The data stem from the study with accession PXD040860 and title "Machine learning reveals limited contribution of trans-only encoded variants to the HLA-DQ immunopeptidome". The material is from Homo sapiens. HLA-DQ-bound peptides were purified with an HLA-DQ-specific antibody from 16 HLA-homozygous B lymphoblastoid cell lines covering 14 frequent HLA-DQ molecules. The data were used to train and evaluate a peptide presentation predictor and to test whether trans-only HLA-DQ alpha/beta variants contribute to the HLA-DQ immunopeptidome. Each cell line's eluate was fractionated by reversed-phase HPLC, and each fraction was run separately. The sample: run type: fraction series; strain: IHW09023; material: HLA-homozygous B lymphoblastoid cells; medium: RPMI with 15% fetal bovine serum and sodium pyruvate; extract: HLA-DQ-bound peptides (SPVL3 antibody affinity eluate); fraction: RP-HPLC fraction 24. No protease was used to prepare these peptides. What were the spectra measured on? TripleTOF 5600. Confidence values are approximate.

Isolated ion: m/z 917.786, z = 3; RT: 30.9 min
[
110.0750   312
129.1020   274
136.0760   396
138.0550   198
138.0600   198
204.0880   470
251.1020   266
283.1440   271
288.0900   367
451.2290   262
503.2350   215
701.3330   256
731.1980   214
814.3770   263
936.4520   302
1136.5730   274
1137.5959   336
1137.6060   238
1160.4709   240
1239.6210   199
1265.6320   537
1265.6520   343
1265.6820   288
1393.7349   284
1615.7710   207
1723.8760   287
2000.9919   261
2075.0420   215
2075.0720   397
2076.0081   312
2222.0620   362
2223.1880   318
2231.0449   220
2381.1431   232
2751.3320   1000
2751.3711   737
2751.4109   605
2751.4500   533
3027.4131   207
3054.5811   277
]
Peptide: DGDEIFHVDMAKKETVWRLEEFG
Posterior probability: 90%
Other possibilities: none
Modified residues: none
Chemical formula: C123H183N31O39S
Theoretical neutral mass: 2750.3010 Da
Bonds covered: 8 of 22
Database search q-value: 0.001
Protein: HLA class II histocompatibility antigen, DR alpha chain (HLA-DRA, P01903)
Protein positions: 52-74
Neutral mass: 2750.336 Da
Order not shown by the fragments: D1-D3, E4-I5, H7-D9, M10-K12, T15-V16, W17-G23
Fragment annotation: 288.0900 (b3), 936.4520 (y7), 1136.5730 (y9), 1265.6320 (y10), 1393.7349 (y11), 1615.7710 (b14), 1723.8760 (y14), 2075.0420 (y17), 2222.0620 (y18), 2751.3320 (precursor)